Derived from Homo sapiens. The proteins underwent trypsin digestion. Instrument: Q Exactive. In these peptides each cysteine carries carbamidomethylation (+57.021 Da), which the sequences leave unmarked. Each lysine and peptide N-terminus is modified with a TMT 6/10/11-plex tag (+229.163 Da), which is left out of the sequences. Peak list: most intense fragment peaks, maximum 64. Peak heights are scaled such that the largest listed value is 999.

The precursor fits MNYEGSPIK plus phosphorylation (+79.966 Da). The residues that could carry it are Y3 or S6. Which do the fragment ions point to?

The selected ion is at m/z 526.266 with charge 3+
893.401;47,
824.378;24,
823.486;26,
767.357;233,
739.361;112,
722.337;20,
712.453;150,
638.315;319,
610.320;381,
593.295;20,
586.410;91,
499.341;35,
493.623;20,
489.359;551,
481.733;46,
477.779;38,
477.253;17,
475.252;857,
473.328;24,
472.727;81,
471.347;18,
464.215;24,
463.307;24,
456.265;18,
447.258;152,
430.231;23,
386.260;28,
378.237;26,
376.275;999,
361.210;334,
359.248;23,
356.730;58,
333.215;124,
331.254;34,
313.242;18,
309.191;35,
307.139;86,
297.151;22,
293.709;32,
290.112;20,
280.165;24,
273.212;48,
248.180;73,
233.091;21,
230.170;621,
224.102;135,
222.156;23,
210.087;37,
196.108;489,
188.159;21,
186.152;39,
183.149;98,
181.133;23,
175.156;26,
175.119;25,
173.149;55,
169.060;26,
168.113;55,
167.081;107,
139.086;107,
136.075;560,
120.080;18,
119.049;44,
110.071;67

Evidence: b3 at 638.315, b4 at 767.357 and b5 at 824.378. Fits S6. Does not fit Y3. The modified residue is S6: MNYEGS[Phospho]PIK.

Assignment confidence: 99%
Annotated peaks: 136.075 -> imm. Y | 230.170 -> whole tag | 293.709 -> y3²⁺ | 333.215 -> a1 | 356.730 -> y5-H3PO4²⁺ | 359.248 -> y1-NH3 | 361.210 -> b1 | 376.275 -> y1 | 447.258 -> a2 | 471.347 -> y2-H2O | 475.252 -> b2 | 489.359 -> y2 | 586.410 -> y3 | 610.320 -> a3 | 638.315 -> b3 | 712.453 -> y5-H3PO4 | 739.361 -> a4 | 767.357 -> b4 | 824.378 -> b5 | 893.401 -> b6-H3PO4